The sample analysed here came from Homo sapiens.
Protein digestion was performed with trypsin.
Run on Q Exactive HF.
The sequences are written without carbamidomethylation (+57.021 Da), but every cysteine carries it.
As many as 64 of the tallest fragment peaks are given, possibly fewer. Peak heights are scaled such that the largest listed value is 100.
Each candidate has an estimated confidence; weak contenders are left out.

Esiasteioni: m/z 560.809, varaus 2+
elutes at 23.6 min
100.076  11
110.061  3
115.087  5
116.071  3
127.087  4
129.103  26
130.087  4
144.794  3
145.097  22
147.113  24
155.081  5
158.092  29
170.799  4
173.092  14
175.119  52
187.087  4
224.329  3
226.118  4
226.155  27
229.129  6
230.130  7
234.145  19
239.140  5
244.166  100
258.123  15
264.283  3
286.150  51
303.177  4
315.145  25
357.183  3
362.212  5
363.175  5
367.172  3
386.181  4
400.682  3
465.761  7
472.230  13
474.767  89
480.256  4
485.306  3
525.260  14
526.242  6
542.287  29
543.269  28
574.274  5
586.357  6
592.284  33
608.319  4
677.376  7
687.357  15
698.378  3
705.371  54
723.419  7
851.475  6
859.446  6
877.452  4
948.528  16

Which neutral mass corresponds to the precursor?
Neutral mass: 1119.603 Da; formula: (m/z − 1.00728) × 2.

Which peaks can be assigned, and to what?
mz,ion
147.113,y1
244.166,y2
485.306,y5
586.357,y6
723.419,y7
362.212,y7^2+
851.475,y9
948.528,y10
474.767,y10^2+
173.092,b2
877.452,b10
129.103,y1-18
130.087,y1-17
226.155,y2-18
465.761,y10-18^2+
155.081,b2-18
859.446,b10-18
145.097,a2
226.118,internal-PGA
363.175,internal-PGAH
367.172,internal-GAHT

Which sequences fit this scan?
ATPGAHTGAIPK (99%)

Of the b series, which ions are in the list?
b2 and b10.

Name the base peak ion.
What appears at m/z 244.166 is y2, namely the last 2 residues (PK), charge 1+.

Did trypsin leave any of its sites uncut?
None present.